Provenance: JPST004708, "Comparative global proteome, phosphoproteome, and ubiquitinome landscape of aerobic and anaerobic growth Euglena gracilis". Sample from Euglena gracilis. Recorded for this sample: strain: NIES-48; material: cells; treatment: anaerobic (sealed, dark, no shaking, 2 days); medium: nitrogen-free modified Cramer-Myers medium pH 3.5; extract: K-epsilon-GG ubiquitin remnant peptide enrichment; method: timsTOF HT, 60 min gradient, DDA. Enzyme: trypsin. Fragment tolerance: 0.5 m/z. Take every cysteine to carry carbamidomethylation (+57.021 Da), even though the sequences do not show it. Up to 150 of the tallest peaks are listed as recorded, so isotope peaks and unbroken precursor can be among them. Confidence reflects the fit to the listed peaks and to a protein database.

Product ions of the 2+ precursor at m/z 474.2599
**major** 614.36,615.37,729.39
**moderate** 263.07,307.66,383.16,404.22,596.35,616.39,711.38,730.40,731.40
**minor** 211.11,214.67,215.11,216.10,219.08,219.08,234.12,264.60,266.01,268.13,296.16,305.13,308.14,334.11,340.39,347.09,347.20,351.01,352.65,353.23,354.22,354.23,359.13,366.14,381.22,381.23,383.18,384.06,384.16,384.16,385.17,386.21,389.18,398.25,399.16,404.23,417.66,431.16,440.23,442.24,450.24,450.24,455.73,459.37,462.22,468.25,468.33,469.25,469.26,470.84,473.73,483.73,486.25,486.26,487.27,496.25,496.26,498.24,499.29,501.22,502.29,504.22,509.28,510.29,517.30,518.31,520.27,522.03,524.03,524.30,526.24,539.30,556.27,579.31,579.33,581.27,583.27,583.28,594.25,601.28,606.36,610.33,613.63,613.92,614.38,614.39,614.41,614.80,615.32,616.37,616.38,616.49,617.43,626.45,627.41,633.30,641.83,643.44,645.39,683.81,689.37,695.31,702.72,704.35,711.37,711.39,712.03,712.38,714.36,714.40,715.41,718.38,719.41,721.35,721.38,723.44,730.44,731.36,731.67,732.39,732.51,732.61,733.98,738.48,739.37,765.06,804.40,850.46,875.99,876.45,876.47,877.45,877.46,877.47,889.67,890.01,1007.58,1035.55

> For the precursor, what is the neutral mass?
Multiplying (m/z − 1.00728) by 2 gives a neutral mass of 946.505 Da.

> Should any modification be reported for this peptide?
No, none to report.

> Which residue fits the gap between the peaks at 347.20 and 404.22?
The interval measures 57.02 and matches glycine (G), residue mass 57.02.

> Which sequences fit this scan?
AFDPLGLSK, probability 0.99

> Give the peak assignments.
614.36 y6+, 729.39 y7+, 730.40 y7+ 13C, 596.35 y6-H2O+, 711.38 y7-H2O+, 404.22 y4+, 347.20 y3+, 876.47 y8+, 583.28 b6-H2O+, 431.16 b4+, 334.11 b3+, 517.30 y5+, 219.08 b2+, 234.12 y2+, 877.45 y8+ 13C

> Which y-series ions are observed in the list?
y2, y3, y4, y5, y6, y7 and y8.